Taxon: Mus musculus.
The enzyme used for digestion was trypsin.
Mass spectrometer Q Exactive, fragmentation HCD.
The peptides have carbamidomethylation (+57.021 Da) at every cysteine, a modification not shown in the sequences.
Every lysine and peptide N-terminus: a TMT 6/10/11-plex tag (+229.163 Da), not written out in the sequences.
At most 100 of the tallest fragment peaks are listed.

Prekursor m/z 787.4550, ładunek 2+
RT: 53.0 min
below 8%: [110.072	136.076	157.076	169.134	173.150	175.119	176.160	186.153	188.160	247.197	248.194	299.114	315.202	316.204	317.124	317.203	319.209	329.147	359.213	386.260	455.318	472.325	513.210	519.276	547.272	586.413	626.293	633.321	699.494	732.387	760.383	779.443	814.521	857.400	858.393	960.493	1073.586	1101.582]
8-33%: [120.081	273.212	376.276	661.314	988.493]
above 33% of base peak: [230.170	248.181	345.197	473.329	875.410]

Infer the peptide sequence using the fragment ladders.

The 2+ precursor ion, m/z 787.4550, has neutral mass 1572.895 Da.

Beginning at water plus a proton (19.018), read the y ions from the C-terminus:
y1 376.276: +357.258 = K(+229.16)
y2 473.329: +97.053 = P
y3 586.413: +113.084 = L/I
y4 699.494: +113.081 = L/I
y5 814.521: +115.027 = D
Difference between MH+ and the last y ion: 759.38 = unidentified residues

b series, N-terminal end first, starting from the mass of a proton (1.007):
b1 345.197: +344.190 = D with the terminal +229.16
b? 547.272: +202.075 = a gap, perhaps A + M, or D + S
b? 661.314: +114.042 = N
b? 760.383: +99.069 = V
b? 875.410: +115.027 = D
b? 988.493: +113.083 = L/I
b? 1101.582: +113.089 = L/I
MH+ minus water minus the last b ion: 454.31 = a gap, perhaps K(+229.16) + P

Together the steps give D(202.075 Da)NVDLLPK, with each open stretch written as its mass. Each L may be isoleucine.

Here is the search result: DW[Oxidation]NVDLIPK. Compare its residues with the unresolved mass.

202.075 = W[Oxidation] (calculated 202.074)
Whole peptide: calculated 1572.892 Da, measured 1572.895.

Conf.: probable, 90%
Ion assignments: 230.170 whole tag; 317.124 internal W[Oxidation]N; 317.203 a1; 329.147 internal NVD; 345.197 b1; 376.276 y1; 455.318 y2-18; 473.329 y2; 519.276 a2; 547.272 b2; 586.413 y3; 633.321 a3; 661.314 b3; 699.494 y4; 732.387 a4; 760.383 b4; 814.521 y5; 857.400 b5-18; 875.410 b5; 960.493 a6; 988.493 b6; 1073.586 a7; 1101.582 b7